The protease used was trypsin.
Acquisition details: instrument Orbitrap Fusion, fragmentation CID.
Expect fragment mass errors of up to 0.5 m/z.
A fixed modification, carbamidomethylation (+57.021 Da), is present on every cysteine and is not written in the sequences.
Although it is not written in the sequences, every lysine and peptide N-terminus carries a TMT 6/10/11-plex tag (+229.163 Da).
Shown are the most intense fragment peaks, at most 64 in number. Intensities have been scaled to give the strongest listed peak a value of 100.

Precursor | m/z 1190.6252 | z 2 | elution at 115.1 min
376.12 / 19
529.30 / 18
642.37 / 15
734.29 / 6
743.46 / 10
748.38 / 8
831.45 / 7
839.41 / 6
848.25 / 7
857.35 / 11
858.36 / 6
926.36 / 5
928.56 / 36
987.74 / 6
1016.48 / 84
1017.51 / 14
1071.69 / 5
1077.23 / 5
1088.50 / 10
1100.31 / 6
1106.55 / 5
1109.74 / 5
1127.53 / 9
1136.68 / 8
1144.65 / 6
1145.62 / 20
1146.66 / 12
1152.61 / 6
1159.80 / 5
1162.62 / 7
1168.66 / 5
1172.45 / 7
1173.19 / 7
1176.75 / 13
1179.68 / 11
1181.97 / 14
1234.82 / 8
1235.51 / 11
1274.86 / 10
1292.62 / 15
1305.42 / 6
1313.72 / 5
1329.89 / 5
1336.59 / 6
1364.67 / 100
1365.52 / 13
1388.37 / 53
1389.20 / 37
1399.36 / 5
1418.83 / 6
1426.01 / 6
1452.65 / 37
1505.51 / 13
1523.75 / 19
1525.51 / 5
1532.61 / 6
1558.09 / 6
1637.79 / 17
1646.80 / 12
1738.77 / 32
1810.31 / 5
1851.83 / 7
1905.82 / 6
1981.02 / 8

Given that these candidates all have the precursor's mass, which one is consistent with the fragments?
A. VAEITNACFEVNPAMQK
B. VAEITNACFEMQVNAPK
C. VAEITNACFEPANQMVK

C
The b and y ions that match come to 19 for A, 19 for B and 24 for C.

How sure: 0.99
Ion assignments: 376.12 [y1], 734.29 [y4], 1016.48 [y7], 1145.62 [y8], 1292.62 [y9], 1452.65 [y10], 1523.75 [y11], 1637.79 [y12], 1738.77 [y13], 1851.83 [y14], 926.36 [y14++], 1981.02 [y15], 529.30 [b3], 642.37 [b4], 743.46 [b5], 857.35 [b6], 928.56 [b7], 1088.50 [b8], 1235.51 [b9], 1364.67 [b10], 1532.61 [b12], 1646.80 [b13], 1905.82 [b15], 831.45 [y5-NH3], 1127.53 [y8-H2O], 839.41 [b6-H2O], 1336.59 [a10], 858.36 [b6 M+1], 1017.51 [y7 M+1], 1146.66 [y8 M+1], 1365.52 [b10 M+1]